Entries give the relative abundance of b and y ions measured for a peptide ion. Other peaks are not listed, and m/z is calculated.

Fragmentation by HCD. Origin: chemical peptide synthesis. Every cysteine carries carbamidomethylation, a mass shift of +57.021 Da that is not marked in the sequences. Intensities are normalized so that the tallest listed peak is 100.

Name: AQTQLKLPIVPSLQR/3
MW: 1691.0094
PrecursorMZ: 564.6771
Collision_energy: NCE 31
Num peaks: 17
175.119 2 y1
300.677 26 y5(2+)
335.698 4 b6(2+)
350.211 4 y6(2+)
392.240 8 b7(2+)
416.262 2 y3
440.766 12 b8(2+)
455.279 12 y8(2+)
503.294 8 y4
600.346 100 y5
670.388 35 b6
699.415 22 y6
783.472 42 b7
812.499 7 y7
909.552 52 y8
993.609 22 b9
1092.678 5 b10

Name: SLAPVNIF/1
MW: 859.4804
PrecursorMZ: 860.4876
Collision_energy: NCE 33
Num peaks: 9
201.123 34 b2
272.160 30 b3
369.213 33 b4
393.213 16 y3
468.282 10 b5
582.325 18 b6
589.334 100 y5
660.372 33 y6
695.409 32 b7

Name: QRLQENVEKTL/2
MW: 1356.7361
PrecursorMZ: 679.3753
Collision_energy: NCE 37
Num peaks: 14
132.102 6 y1
233.150 14 y2
285.167 9 b2
361.245 13 y3
385.201 12 b6(2+)
398.251 5 b3
434.735 6 b7(2+)
526.310 13 b4
613.828 22 b10(2+)
655.352 32 b5
769.395 74 b6
868.464 41 b7
997.506 100 b8
1125.601 34 b9

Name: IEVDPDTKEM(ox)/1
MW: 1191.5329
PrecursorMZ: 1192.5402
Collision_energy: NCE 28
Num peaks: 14
243.134 5 b2
295.096 2 y2
423.191 19 y3
457.229 5 b4
524.238 32 y4
639.265 3 y5
669.309 4 b6
736.318 100 y6
770.357 11 b7
851.345 10 y7
898.452 12 b8
950.414 8 y8
1027.494 24 b9
1079.456 2 y9

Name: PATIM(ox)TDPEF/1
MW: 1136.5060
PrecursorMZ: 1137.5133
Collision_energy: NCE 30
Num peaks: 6
169.097 21 b2
270.145 48 b3
383.229 32 b4
392.182 42 y3
530.264 22 b5
746.339 100 b7

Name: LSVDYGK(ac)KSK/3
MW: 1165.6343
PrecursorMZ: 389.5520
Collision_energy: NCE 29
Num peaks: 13
147.113 6 y1
201.123 11 b2
234.145 9 y2
295.187 2 y5(2+)
362.240 14 y3
376.719 44 y6(2+)
434.232 40 y7(2+)
483.766 23 y8(2+)
527.282 40 y9(2+)
532.345 7 y4
589.367 51 y5
752.430 43 y6
867.457 100 y7